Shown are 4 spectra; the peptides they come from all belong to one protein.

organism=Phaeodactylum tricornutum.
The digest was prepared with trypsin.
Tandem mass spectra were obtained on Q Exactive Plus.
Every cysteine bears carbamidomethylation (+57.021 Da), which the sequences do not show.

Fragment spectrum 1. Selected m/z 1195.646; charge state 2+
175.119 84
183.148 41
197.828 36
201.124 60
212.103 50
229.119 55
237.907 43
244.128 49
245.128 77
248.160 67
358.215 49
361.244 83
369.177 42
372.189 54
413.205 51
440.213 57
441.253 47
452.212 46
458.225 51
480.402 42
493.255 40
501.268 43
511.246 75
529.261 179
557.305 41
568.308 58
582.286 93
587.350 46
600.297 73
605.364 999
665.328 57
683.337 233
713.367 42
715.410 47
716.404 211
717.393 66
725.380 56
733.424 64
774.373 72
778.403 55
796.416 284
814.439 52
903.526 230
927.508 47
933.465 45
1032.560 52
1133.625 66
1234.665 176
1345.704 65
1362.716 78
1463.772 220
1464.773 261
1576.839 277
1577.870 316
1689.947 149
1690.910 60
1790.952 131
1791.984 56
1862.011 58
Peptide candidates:
- DIGTAAATILTQTTEGLQPFLTK [0.99]
Annotation:
201.124 a2
229.119 b2
244.128 internal TAA
245.128 internal PF
248.160 y2
358.215 internal PFL
361.244 y3
369.177 b4-H2O
440.213 b5-H2O
458.225 b5
501.268 a6
511.246 b6-H2O
529.261 b6
582.286 b7-H2O
587.350 y5-H2O
600.297 b7
605.364 y5
683.337 b8-H2O
715.410 y6-H2O
716.404 y6-NH3
733.424 y6
796.416 b9-H2O
814.439 b9
903.526 y8
927.508 b10
1032.560 y9
1133.625 y10
1234.665 y11
1345.704 y12-NH3
1362.716 y12
1463.772 y13
1464.773 y13 isotope
1576.839 y14
1689.947 y15
1862.011 y17

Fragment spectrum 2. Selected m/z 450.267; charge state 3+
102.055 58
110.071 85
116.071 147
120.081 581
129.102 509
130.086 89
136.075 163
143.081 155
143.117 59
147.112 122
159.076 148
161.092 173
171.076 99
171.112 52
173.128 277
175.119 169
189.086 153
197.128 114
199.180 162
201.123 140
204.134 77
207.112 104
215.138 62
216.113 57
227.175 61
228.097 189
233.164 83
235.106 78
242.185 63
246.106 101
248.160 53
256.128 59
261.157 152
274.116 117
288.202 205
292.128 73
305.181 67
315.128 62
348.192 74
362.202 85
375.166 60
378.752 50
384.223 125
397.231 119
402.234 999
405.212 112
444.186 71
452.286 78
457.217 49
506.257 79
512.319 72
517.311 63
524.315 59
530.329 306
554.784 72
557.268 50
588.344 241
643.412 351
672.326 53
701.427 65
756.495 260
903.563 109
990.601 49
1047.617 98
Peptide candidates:
- ISTGSFLIKPGTK [0.99]
Annotation:
116.071 y2-NH3^2+
120.081 imm. F
129.102 y1-H2O
130.086 y1-NH3
147.112 y1
159.076 internal TG
161.092 internal ST-CO
171.076 internal ST-H2O
173.128 a2
189.086 internal ST
199.180 internal LI-CO
201.123 b2
207.112 internal SF-CO
227.175 internal LI
228.097 internal STG-H2O
233.164 internal FL-CO
235.106 internal SF
242.185 internal IK
246.106 internal STG
248.160 y2
256.128 internal PGT
261.157 internal FL
274.116 internal GSF-H2O
292.128 internal GSF
305.181 y3
348.192 internal SFL
378.752 y7^2+
384.223 y4-H2O
402.234 y4
405.212 internal GSFL
452.286 y8^2+
512.319 y5-H2O
524.315 y10^2+
530.329 y5
643.412 y6
756.495 y7
903.563 y8
990.601 y9
1047.617 y10

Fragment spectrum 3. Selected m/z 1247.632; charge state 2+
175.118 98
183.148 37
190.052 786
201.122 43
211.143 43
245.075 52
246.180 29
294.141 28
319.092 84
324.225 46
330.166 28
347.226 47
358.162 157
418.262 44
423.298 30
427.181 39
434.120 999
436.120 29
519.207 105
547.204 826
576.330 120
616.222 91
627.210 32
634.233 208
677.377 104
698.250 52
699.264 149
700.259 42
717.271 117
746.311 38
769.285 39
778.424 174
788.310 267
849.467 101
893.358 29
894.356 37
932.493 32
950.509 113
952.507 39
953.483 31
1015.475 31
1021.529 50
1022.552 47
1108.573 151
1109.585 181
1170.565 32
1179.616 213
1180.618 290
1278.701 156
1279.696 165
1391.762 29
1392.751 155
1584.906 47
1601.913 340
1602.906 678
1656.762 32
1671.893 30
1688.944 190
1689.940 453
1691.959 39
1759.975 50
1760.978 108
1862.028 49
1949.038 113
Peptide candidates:
- (+42.01)-M(+15.99)EDLSTASPILVASATATTGTATVK [0.99]
Annotation:
183.148 internal PI-CO
190.052 b1
201.122 internal LS
211.143 internal PI
245.075 internal ED
246.180 y2
319.092 b2
324.225 internal PIL
347.226 y3
358.162 internal EDL
418.262 y4
434.120 b3
519.207 a4
547.204 b4
576.330 y6
616.222 b5-H2O
634.233 b5
677.377 y7
717.271 b6-H2O
778.424 y8
788.310 b7-H2O
849.467 y9
893.358 b8
932.493 y10-H2O
950.509 y10
1022.552 y22-NH3^2+
1108.573 y12
1109.585 y12 isotope
1179.616 y13
1180.618 y13 isotope
1391.762 y15
1601.913 y17
1671.893 y18-NH3
1688.944 y18
1759.975 y19

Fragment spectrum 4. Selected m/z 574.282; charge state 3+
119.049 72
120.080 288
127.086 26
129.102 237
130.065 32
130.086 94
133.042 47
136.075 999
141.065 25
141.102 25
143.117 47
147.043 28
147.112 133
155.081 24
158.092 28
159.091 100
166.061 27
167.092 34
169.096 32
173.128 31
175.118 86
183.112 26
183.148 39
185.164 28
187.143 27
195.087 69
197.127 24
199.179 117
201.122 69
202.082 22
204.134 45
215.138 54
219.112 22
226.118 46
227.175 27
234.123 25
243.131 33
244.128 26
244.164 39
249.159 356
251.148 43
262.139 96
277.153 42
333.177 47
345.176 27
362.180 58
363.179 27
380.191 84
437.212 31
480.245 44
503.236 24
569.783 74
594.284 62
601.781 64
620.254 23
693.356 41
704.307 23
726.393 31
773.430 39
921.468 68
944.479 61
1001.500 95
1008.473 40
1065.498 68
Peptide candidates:
- YIEIHGPAM(+15.99)VNFADK [0.99]
Annotation:
120.080 imm. F
127.086 internal GP-CO
129.102 y1-H2O
130.086 y1-NH3
136.075 imm. Y
141.102 internal PA-CO
147.112 y1
155.081 internal GP
167.092 y3^2+
169.096 internal PA
195.087 internal HG
215.138 internal IE-CO
219.112 internal FA
226.118 internal GPA
243.131 internal IE
244.128 y2-H2O
249.159 a2
251.148 internal IH
262.139 y2
277.153 b2
333.177 y3
362.180 internal EIH-H2O
380.191 internal EIH
437.212 internal EIHG
480.245 y4
569.783 y11-CH4SO^2+
594.284 y5
601.781 y11^2+
693.356 y6
944.479 y9-CH4SO
1001.500 y10-CH4SO
1008.473 y9
1065.498 y10

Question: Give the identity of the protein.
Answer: NmrA-like domain-containing protein (PTTT1_LOCUS7629, A0A8J9S3J2).

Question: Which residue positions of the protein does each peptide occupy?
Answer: MEDLSTASPILVASATATTGTATVK (1-25), ISTGSFLIKPGTK (111-123), DIGTAAATILTQTTEGLQPFLTK (187-209), YIEIHGPAMVNFADK (211-225).

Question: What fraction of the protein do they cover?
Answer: 23% of the sequence (76 out of 325 residues).